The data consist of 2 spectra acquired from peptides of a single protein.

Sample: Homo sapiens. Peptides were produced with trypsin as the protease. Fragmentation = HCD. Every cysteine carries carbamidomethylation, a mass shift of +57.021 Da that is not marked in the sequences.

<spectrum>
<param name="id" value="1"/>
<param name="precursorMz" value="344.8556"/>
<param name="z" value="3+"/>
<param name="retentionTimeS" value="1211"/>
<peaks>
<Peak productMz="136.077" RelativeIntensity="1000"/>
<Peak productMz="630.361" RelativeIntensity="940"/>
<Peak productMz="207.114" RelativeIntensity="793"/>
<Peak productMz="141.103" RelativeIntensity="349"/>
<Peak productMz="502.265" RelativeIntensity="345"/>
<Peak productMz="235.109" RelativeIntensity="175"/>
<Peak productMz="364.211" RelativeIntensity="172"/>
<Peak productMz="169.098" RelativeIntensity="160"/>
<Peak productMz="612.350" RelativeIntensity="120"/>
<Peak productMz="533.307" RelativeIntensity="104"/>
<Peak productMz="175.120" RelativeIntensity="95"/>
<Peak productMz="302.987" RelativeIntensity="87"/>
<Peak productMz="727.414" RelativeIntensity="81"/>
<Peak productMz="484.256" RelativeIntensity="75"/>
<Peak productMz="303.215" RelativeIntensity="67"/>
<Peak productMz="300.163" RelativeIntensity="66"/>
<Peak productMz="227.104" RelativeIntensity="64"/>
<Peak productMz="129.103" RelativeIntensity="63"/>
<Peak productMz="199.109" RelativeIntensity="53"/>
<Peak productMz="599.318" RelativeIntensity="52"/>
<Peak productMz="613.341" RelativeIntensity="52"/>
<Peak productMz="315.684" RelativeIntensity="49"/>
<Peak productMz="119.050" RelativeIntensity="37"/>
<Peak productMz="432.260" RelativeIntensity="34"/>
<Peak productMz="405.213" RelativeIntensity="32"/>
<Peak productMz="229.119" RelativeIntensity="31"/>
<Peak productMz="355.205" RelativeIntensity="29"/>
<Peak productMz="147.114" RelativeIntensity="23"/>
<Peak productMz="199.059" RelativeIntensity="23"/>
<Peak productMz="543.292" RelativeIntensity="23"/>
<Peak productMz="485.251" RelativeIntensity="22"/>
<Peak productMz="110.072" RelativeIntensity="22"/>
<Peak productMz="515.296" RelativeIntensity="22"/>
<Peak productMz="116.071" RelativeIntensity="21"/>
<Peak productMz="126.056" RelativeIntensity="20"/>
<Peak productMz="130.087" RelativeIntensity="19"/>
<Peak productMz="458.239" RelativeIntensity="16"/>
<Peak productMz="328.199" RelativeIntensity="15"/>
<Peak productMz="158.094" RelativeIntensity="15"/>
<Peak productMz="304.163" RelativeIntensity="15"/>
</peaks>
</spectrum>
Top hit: AYAPPTERK, probability 99%
Interpreted peaks:
y1 147.114
y2 303.215
y3 432.260
y4 533.307
y5 630.361
y5++ 315.684
y6 727.414
y6++ 364.211
b2 235.109
y1-H2O 129.103
y1-NH3 130.087
y4-H2O 515.296
y5-H2O 612.350
y6-H2O++ 355.205
a2 207.114
internal AP-CO 141.103
internal AP 169.098
internal PT 199.109
internal PTER 484.256
immonium Y 136.077

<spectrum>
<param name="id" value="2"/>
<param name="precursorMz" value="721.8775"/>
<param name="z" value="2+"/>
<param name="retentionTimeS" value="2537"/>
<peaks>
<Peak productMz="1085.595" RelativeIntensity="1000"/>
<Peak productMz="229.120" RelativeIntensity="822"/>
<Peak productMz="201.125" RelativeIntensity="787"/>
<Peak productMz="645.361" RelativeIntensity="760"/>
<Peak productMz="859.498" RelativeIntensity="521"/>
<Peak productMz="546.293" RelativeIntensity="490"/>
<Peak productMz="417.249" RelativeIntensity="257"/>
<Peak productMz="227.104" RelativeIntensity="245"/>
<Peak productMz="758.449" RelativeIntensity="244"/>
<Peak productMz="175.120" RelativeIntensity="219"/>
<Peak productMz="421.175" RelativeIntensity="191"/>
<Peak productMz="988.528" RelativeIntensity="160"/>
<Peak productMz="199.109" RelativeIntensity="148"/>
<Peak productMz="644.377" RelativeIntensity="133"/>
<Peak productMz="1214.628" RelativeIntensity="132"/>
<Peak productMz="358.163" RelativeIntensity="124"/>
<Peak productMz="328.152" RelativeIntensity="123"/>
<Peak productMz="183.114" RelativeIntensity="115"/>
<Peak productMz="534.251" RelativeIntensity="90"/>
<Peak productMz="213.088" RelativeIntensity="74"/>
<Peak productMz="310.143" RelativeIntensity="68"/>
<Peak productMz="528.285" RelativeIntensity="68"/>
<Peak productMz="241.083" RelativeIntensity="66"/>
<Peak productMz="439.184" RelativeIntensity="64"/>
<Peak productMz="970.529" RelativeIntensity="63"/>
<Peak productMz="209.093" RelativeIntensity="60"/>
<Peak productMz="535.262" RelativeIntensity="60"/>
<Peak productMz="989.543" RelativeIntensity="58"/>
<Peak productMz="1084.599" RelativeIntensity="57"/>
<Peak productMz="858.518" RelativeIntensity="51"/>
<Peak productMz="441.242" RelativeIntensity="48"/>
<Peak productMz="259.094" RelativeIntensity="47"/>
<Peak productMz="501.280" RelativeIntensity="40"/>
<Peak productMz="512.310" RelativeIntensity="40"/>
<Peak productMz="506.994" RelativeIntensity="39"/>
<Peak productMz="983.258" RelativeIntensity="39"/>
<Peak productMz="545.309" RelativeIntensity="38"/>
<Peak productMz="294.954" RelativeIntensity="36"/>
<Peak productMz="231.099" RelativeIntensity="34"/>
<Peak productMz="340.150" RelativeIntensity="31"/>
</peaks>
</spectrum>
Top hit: VEEPETLVELQ[+0.9840]R, probability 99%
Interpreted peaks:
y1 175.120
y3 417.249
y4 546.293
y5 645.361
y6 758.449
y7 859.498
y8 988.528
y9 1085.595
y10 1214.628
b2 229.120
b3 358.163
y4-H2O 528.285
y8-H2O 970.529
b3-H2O 340.150
a2 201.125
internal EP-CO 199.109
internal EP-H2O 209.093
internal ET-H2O 213.088
internal EP 227.104
internal ET 231.099
internal EE-H2O 241.083
internal EE 259.094
internal PET-H2O 310.143
internal PET 328.152

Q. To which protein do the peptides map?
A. ATP synthase mitochondrial F1 complex assembly factor 2 (ATPAF2, Q8N5M1).

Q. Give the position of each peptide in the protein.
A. AYAPPTERK (39-47), VEEPETLVELQR (144-155).

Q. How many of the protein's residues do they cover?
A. 21 of the 289 residues, or 7%.